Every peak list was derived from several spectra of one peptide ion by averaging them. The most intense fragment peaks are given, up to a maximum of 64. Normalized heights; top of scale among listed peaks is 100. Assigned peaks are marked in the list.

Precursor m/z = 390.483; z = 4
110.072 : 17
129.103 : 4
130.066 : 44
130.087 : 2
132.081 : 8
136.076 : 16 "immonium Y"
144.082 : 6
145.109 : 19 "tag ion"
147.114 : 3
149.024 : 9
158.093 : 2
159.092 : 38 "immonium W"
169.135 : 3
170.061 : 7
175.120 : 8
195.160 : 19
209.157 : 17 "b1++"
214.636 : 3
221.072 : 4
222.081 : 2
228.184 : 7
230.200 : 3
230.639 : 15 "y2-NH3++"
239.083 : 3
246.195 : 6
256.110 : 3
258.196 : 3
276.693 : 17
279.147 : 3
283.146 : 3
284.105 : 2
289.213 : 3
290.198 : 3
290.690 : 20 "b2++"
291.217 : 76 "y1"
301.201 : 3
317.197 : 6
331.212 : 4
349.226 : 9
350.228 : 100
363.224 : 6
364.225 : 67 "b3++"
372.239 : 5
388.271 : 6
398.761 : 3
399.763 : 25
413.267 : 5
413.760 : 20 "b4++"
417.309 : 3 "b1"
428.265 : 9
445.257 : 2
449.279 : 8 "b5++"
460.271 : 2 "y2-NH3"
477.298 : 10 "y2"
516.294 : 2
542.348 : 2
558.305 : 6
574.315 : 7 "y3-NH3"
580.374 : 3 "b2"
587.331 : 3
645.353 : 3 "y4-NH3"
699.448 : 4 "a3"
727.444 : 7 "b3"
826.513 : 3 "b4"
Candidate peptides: {"[+144.1021]-K[+144.1021]YFVAANWK[+144.1021]": "99%"}
Modifications: an iTRAQ 4-plex tag on the N-terminus, an iTRAQ 4-plex tag on K1 and an iTRAQ 4-plex tag on K9
Backbone bonds with an ion: 7 of 8
Taxon: Plasmodium falciparum

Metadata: The sample derives from Plasmodium falciparum. Method used for fragmentation: HCD.